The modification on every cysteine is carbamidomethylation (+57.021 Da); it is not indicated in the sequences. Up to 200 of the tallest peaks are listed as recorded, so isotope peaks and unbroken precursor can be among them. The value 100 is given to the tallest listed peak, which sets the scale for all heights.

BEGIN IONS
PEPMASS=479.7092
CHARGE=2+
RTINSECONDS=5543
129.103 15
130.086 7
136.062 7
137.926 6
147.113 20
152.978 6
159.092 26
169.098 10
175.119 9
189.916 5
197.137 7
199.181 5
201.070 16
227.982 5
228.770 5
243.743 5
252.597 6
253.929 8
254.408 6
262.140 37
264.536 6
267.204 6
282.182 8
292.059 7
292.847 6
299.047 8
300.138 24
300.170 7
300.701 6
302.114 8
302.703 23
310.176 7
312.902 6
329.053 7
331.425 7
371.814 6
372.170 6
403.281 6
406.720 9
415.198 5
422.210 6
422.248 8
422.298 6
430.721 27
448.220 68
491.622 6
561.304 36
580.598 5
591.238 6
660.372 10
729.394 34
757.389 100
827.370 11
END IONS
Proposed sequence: MS[Phospho]VIWDK
ID confidence: very high
Formula: C40H64N9O14PS
Calculated monoisotopic mass: 957.4031 Da
Error: +0.8 ppm
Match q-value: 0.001
Precursor neutral mass: 957.404 Da
Peak labels:
- y1-H2O+, 129.103
- y1-NH3+, 130.086
- y1+, 147.113
- W immonium, 159.092
- b2-H3PO4+, 201.070
- y2+, 262.140
- b2+, 299.047
- b3-H3PO4+, 300.138
- int. IW, 300.170
- int. WD, 302.114
- int. IWD, 415.198
- prec-H3PO4++, 430.721
- y3+, 448.220
- y4+, 561.304
- y5+, 660.372
- y6-H3PO4+, 729.394
- y6+, 827.370

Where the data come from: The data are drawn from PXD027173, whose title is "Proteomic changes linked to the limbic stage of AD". The biological material was derived from Homo sapiens. Conditions of this sample: material: brain tissue, hippocampal formation; clinical group: Alzheimer's disease (Braak stage III-IV); extract: Fe(III)-IMAC phosphopeptide enrichment. Cleavage enzyme: trypsin. Fragment spectra were generated by HCD and measured on Q Exactive HF.